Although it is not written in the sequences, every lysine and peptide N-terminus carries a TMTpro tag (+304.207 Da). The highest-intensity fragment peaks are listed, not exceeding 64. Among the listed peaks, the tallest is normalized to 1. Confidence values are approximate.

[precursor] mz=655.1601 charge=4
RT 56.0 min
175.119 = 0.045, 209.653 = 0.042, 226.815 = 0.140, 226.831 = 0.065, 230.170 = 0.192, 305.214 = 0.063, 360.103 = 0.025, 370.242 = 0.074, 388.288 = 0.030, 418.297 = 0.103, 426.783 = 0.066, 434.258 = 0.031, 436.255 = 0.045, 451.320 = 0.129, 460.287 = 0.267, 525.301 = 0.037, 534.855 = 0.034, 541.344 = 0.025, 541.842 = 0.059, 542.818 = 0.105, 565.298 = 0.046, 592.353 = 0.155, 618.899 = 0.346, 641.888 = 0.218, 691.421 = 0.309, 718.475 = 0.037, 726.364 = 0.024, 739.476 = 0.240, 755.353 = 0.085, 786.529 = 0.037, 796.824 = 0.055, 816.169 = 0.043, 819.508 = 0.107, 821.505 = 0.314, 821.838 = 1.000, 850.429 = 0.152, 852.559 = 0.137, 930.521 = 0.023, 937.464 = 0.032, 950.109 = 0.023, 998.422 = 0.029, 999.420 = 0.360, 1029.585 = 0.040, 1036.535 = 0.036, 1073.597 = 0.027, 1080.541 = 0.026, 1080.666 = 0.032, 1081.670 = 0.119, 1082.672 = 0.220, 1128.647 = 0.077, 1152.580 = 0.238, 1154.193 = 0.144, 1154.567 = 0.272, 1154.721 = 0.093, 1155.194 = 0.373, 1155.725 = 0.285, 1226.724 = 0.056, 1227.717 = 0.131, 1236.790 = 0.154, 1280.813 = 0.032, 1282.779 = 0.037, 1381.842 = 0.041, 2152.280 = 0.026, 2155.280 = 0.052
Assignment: MESKVVVPAQGKK
Certainty: 99%
Modifications: only the fixed ones | Formula: C93[13C]28H209N21[15N]8O30S | Monoisotopic mass: 2616.6143 Da | Error: -1.1 ppm
Explained peaks:
175.119 = 0.045 "none", 209.653 = 0.042 "none", 226.815 = 0.140 "none", 226.831 = 0.065 "none", 230.170 = 0.192 "none", 305.214 = 0.063 "cleaved tag", 360.103 = 0.025 "none", 370.242 = 0.074 "none", 388.288 = 0.030 "none", 418.297 = 0.103 "none", 426.783 = 0.066 "none", 434.258 = 0.031 "none", 436.255 = 0.045 "b1", 451.320 = 0.129 "y1", 460.287 = 0.267 "none", 525.301 = 0.037 "none", 534.855 = 0.034 "y4^2", 541.344 = 0.025 "none", 541.842 = 0.059 "none", 542.818 = 0.105 "b4^2", 565.298 = 0.046 "b2", 592.353 = 0.155 "b5^2", 618.899 = 0.346 "y6^2", 641.888 = 0.218 "b6^2", 691.421 = 0.309 "b7^2", 718.475 = 0.037 "SKVV internal", 726.364 = 0.024 "none", 739.476 = 0.240 "none", 755.353 = 0.085 "none", 786.529 = 0.037 "none", 796.824 = 0.055 "none", 816.169 = 0.043 "none", 819.508 = 0.107 "none", 821.505 = 0.314 "none", 821.838 = 1.000 "none", 850.429 = 0.152 "none", 852.559 = 0.137 "none", 930.521 = 0.023 "none", 937.464 = 0.032 "none", 950.109 = 0.023 "none", 998.422 = 0.029 "none", 999.420 = 0.360 "none", 1029.585 = 0.040 "none", 1036.535 = 0.036 "none", 1073.597 = 0.027 "none", 1080.541 = 0.026 "none", 1080.666 = 0.032 "none", 1081.670 = 0.119 "none", 1082.672 = 0.220 "none", 1128.647 = 0.077 "none", 1152.580 = 0.238 "none", 1154.193 = 0.144 "none", 1154.567 = 0.272 "none", 1154.721 = 0.093 "none", 1155.194 = 0.373 "none", 1155.725 = 0.285 "none", 1226.724 = 0.056 "none", 1227.717 = 0.131 "none", 1236.790 = 0.154 "y6", 1280.813 = 0.032 "none", 1282.779 = 0.037 "b6", 1381.842 = 0.041 "b7", 2152.280 = 0.026 "none", 2155.280 = 0.052 "none"
Probable second peptide in the scan: EAVMDSVVR [z=2] - y1 175.119, y4 460.287, b5 850.429, b6 937.464, b7 1036.535

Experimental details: Protease for the digest: trypsin. Instrument | Orbitrap Fusion Lumos.